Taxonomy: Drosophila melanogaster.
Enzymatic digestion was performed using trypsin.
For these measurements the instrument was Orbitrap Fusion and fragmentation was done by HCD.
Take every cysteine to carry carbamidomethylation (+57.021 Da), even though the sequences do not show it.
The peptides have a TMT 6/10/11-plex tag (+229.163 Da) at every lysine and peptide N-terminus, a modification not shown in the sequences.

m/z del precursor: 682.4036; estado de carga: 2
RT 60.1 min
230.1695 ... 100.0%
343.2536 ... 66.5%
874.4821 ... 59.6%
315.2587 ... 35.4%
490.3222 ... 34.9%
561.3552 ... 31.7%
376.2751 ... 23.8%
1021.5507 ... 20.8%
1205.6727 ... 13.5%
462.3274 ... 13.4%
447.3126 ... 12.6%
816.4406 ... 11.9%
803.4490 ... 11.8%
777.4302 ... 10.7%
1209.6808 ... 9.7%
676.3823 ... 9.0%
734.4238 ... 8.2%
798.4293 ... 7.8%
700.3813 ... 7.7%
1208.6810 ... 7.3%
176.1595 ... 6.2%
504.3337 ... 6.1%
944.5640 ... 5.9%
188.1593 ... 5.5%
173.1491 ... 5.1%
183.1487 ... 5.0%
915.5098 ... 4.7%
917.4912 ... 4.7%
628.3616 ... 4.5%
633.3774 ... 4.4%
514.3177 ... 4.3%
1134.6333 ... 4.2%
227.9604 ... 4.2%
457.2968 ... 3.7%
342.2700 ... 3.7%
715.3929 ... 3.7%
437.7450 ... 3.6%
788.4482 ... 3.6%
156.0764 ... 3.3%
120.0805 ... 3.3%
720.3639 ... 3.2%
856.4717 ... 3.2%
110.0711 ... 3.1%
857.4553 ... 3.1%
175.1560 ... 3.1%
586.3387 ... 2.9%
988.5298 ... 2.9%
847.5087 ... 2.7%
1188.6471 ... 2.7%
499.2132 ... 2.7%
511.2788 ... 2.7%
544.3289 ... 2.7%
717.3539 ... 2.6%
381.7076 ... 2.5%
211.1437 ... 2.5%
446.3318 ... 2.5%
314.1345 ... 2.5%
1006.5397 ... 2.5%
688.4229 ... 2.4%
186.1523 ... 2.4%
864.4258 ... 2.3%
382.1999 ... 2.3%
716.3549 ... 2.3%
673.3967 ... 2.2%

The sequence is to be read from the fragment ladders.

At charge 2+, a precursor m/z of 682.4036 gives a neutral mass of 1362.793 Da.

The y ladder begins at 19.018 (water plus a proton) and is read from the C-terminus:
y1 376.2751: +357.2573 = K(+229.16)
y2 447.3126: +71.0375 = A
y3 561.3552: +114.0426 = N
y4 676.3823: +115.0271 = D
y5 777.4302: +101.0479 = T
y6 874.4821: +97.0519 = P
y7 1021.5507: +147.0686 = F
Last y ion to MH+: 342.25 = L/I with the terminal +229.16

Reading from the N-terminal end, the b series starts at a proton (1.007):
b1 343.2536: +342.2463 = L/I with the terminal +229.16
b2 490.3222: +147.0686 = F
b4 688.4229: +198.1007 = a gap that fits P + T (order open)
b5 803.4490: +115.0261 = D
b6 917.4912: +114.0422 = N
b7 988.5298: +71.0386 = A
Difference between MH+ less water and the last b ion: 357.26 = K(+229.16)

The spectrum is assigned to LFPTDNAK, calculated mass 1362.791 Da. The masses do not tell L from I, so that choice is not read from the ladders.

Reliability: 99%
Annotated peaks: 120.08 is F immonium; 230.17 is tag ion; 314.13 is int(PTD); 315.26 is a1; 343.25 is b1; 376.28 is y1; 437.75 is y6^2+; 447.31 is y2; 462.33 is a2; 490.32 is b2; 499.21 is int(PTDNA); 511.28 is y7^2+; 544.33 is y3-17; 561.36 is y3; 673.40 is precursor-18^2+; 676.38 is y4; 688.42 is b4; 777.43 is y5; 803.45 is b5; 856.47 is y6-18; 857.46 is y6-17; 874.48 is y6; 917.49 is b6; 988.53 is b7; 1021.55 is y7